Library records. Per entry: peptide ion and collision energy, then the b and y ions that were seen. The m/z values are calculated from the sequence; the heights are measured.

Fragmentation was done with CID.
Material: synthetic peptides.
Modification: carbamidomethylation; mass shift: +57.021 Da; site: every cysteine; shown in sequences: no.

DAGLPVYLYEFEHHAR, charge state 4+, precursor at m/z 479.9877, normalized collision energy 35
175.119 : 1 (y1), 187.071 : 6 (b2), 192.111 : 1 (y3(2+)),
217.110 : 1 (y5(3+)), 244.093 : 2 (b3), 246.156 : 1 (y2),
260.641 : 1 (y4(2+)), 266.133 : 1 (y6(3+)), 309.147 : 1 (y7(3+)),
325.162 : 1 (y5(2+)), 357.177 : 3 (b4), 363.502 : 1 (y8(3+)),
383.215 : 1 (y3), 398.696 : 1 (y6(2+)), 401.196 : 2 (y9(3+)),
454.230 : 2 (b5), 455.551 : 6 (y10(3+)), 463.217 : 5 (y7(2+)),
488.574 : 1 (y11(3+)), 520.925 : 100 (y12(3+)), 544.749 : 8 (y8(2+)),
553.298 : 3 (b6), 558.619 : 5 (y13(3+)), 577.626 : 1 (y14(3+)),
581.611 : 1 (b15(3+)), 601.291 : 8 (y9(2+)), 601.306 : 8 (y15(3+)),
649.316 : 1 (y5), 682.823 : 8 (y10(2+)), 716.361 : 3 (b7),
732.357 : 1 (y11(2+)), 780.883 : 13 (y12(2+)), 796.385 : 1 (y6),
829.445 : 1 (b8), 837.425 : 1 (y13(2+)), 871.912 : 1 (b15(2+)),
925.427 : 1 (y7), 992.509 : 1 (b9), 1121.551 : 1 (b10)

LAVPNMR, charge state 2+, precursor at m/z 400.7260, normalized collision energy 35
175.119 : 7 (y1), 185.128 : 32 (b2), 259.131 : 2 (y4(2+)),
284.197 : 35 (b3), 306.159 : 1 (y2), 308.665 : 29 (y5(2+)),
344.184 : 1 (y6(2+)), 381.250 : 1 (b4), 420.202 : 1 (y3),
495.293 : 1 (b5), 517.255 : 100 (y4), 616.324 : 37 (y5),
626.333 : 1 (b6), 687.361 : 4 (y6)

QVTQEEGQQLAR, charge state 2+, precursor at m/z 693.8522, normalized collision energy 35
228.134 : 10 (b2), 246.156 : 26 (y2), 329.182 : 6 (b3),
359.240 : 39 (y3), 401.214 : 1 (y7(2+)), 457.241 : 4 (b4),
465.736 : 1 (y8(2+)), 487.299 : 47 (y4), 529.765 : 12 (y9(2+)),
580.289 : 48 (y10(2+)), 586.283 : 10 (b5), 615.357 : 17 (y5),
629.823 : 3 (y11(2+)), 672.379 : 100 (y6), 715.326 : 9 (b6),
772.347 : 3 (b7), 801.421 : 89 (y7), 900.406 : 8 (b8),
930.464 : 69 (y8), 1028.464 : 6 (b9), 1058.522 : 20 (y9),
1141.548 : 12 (b10), 1159.570 : 74 (y10), 1212.585 : 11 (b11),
1258.639 : 1 (y11)

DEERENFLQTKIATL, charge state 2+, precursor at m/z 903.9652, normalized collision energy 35
304.187 : 1 (y3), 374.119 : 1 (b3), 387.740 : 1 (y7(2+)),
417.271 : 1 (y4), 444.282 : 1 (y8(2+)), 517.233 : 1 (b8(2+)),
530.221 : 4 (b4), 545.366 : 7 (y5), 574.837 : 1 (y10(2+)),
581.262 : 2 (b9(2+)), 639.359 : 1 (y11(2+)), 646.413 : 10 (y6),
659.263 : 8 (b5), 695.833 : 11 (b11(2+)), 717.409 : 11 (y12(2+)),
752.376 : 100 (b12(2+)), 773.306 : 33 (b6), 774.472 : 19 (y7),
781.930 : 43 (y13(2+)), 787.894 : 63 (b13(2+)), 838.418 : 35 (b14(2+)),
846.452 : 54 (y14(2+)), 887.556 : 2 (y8), 920.374 : 26 (b7),
1033.458 : 62 (b8), 1034.625 : 36 (y9), 1148.667 : 4 (y10),
1161.517 : 68 (b9), 1262.565 : 40 (b10), 1277.710 : 1 (y11),
1390.660 : 19 (b11), 1433.811 : 1 (y12), 1503.744 : 2 (b12),
1562.854 : 1 (y13), 1574.781 : 1 (b13)